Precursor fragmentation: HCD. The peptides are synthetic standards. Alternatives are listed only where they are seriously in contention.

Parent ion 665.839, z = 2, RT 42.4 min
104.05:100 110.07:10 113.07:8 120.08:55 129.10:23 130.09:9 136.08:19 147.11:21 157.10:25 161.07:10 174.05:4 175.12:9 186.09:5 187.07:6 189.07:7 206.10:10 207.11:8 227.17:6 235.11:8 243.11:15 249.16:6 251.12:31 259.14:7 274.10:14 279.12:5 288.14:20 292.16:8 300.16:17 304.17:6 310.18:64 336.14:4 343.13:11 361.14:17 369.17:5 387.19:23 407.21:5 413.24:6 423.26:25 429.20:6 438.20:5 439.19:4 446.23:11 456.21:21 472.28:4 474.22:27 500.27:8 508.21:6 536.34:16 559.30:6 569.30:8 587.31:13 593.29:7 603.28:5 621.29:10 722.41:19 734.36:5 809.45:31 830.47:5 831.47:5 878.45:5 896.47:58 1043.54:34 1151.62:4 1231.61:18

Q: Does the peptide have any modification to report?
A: No, there is none to report.

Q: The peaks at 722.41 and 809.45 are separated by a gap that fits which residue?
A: It works out to 87.04, which fits serine (S) (residue mass 87.03).

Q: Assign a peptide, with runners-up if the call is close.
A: VGMFSSGELIYK [0.99]

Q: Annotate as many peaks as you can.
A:
104.05: imm M
120.08: imm F
129.10: a2
130.09: y1-NH3
136.08: imm Y
147.11: y1
157.10: b2
161.07: internal GM-CO
187.07: internal GE
189.07: internal GM
207.11: internal FS-CO
227.17: internal LI
235.11: internal FS
251.12: internal MF-CO
274.10: internal SGE
279.12: internal MF
288.14: b3
292.16: y2-H2O
300.16: internal GEL
310.18: y2
336.14: internal GMF
361.14: internal SSGE
387.19: internal SGEL
413.24: internal GELI
423.26: y3
536.34: y4
722.41: y6
809.45: y7
878.45: y8-H2O
896.47: y8
1043.54: y9
1231.61: y11

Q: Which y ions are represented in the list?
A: y1, y2, y3, y4, y6, y7, y8, y9 and y11.

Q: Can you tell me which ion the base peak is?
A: m/z 104.05 represents imm M, namely the immonium ion of methionine.